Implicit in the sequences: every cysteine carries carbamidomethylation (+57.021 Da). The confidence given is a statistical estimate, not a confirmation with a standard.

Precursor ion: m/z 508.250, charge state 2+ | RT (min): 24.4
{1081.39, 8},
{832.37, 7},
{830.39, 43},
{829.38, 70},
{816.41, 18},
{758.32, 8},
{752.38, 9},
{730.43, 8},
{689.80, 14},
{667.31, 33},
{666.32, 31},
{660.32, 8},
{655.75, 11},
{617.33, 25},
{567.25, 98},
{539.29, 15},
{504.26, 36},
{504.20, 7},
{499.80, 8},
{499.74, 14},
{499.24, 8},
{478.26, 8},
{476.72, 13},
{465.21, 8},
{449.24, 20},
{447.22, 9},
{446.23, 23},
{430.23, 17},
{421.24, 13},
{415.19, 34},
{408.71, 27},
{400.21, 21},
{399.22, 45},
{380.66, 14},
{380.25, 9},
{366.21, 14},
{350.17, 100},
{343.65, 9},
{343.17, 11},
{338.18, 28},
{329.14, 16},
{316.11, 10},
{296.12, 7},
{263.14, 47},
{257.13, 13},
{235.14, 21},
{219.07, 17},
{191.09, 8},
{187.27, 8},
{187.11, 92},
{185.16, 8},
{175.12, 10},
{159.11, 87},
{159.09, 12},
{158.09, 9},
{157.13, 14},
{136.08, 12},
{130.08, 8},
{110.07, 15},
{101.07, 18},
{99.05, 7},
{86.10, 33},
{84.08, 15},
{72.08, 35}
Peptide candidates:
  SVYVGGDYR, high, 90%
Mods: none; Backbone bonds with an ion: 5 of 8; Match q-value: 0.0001; Stretches of unproven order: S1-V2, G5-D7
Identified fragments: [(175.12, "y1"), (338.18, "y2"), (567.25, "y5"), (666.32, "y6"), (829.38, "y7"), (415.19, "y7²⁺"), (187.11, "b2"), (350.17, "b3"), (449.24, "b4"), (159.11, "a2"), (421.24, "a4"), (499.24, "parent-H2O²⁺"), (499.74, "parent-NH3²⁺"), (263.14, "int. VY"), (72.08, "V immonium"), (136.08, "Y immonium")]

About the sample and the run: The sample was sourced from Morus alba. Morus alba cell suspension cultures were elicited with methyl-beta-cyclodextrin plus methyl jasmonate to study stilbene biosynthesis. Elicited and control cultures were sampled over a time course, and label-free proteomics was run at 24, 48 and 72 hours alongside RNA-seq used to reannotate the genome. Conditions of this sample: material: suspension culture cells; extract: total protein, phenol extraction, tryptic digest. Proteolytic enzyme: trypsin. The measurements used 6550 iFunnel Q-TOF LC/MS as the mass spectrometer and CID for fragmentation.